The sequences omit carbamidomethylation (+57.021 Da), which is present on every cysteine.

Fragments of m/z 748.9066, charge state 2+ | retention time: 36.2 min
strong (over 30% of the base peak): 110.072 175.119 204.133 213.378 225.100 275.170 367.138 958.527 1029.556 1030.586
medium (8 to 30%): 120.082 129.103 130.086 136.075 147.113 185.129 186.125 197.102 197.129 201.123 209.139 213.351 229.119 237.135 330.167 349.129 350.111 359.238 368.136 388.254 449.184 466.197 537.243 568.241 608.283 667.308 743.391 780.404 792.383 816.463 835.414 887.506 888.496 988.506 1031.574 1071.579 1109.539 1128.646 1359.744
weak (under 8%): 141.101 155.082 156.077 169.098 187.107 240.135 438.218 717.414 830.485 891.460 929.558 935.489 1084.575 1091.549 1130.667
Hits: {"HSGTNAVLTLDIAGK": 0.99}
Molecular formula: C64H109N19O22; Calculated mass: 1495.7995 Da; Precursor mass error: -0.5 ppm; Matched intensity: 32%; Organism: Mycobacterium tuberculosis; Residues the ladder does not order: G3-A6, T9-D11
Explained peaks:
* 110.072 = H immonium
* 225.100 = b2
* 204.133 = y2
* 275.170 = y3
* 129.103 = y1-H2O
* 147.113 = y1
* 1109.539 = b11
* 667.308 = b7
* 780.404 = b8
* 568.241 = b6
* 1359.744 = y14
* 388.254 = y4
* 186.125 = y2-H2O
* 130.086 = y1-NH3
* 197.102 = a2
* 330.167 = int TLD
* 830.485 = y8
* 717.414 = y7
* 187.107 = y2-NH3
* 929.558 = y9
* 1091.549 = b11-H2O
Probable co-eluting peptide: DNHVAAAGSVVDALR (2+), giving y1 175.119, y3 359.238, b3 367.138, b5 537.243, y10 958.527

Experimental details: Biological source: Mycobacterium tuberculosis. Experimental condition: material: cells; medium: Middlebrook 7H9 with OADC; extract: whole-cell lysate, in-gel trypsin digest. enzyme=trypsin. Instrument used: Q Exactive.